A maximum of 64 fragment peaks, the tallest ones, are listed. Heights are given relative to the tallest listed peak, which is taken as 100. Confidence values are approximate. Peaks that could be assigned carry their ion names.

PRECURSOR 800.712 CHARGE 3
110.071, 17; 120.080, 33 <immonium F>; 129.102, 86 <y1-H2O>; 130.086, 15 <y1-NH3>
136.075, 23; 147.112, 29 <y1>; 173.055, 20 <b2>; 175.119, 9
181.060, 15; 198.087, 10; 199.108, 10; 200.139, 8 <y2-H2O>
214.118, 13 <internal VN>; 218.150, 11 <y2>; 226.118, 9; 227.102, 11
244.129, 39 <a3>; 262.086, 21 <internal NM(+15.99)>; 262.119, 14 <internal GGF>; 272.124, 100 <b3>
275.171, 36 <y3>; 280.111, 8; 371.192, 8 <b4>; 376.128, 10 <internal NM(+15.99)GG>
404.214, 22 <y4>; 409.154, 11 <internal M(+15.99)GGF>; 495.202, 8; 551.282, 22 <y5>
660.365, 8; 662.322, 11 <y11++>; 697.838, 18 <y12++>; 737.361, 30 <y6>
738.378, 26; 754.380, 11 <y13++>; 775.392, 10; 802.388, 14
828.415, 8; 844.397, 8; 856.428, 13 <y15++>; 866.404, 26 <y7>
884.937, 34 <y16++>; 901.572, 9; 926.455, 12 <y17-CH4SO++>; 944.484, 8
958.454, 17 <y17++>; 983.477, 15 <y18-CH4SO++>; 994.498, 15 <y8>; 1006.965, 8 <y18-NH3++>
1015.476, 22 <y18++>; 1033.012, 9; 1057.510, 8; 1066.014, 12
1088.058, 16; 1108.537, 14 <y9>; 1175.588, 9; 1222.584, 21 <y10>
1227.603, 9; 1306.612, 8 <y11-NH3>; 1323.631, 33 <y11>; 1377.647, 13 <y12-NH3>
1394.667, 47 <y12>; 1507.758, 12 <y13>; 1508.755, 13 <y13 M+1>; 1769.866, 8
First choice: DGVVNM(+15.99)GGFIATNNKEWFEGAK
Match probability: 0.99
Monoisotopic mass: 2399.1216 Da | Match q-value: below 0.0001 | Precursor neutral mass: 2399.114 Da | Stretches of unproven order: D1-G2, G8-F9

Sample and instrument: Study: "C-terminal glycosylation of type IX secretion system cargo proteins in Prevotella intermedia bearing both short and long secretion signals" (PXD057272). Origin (species): Prevotella intermedia ATCC 25611 = DSM 20706. Protease for the digest: trypsin. Instrument | Orbitrap Fusion Lumos.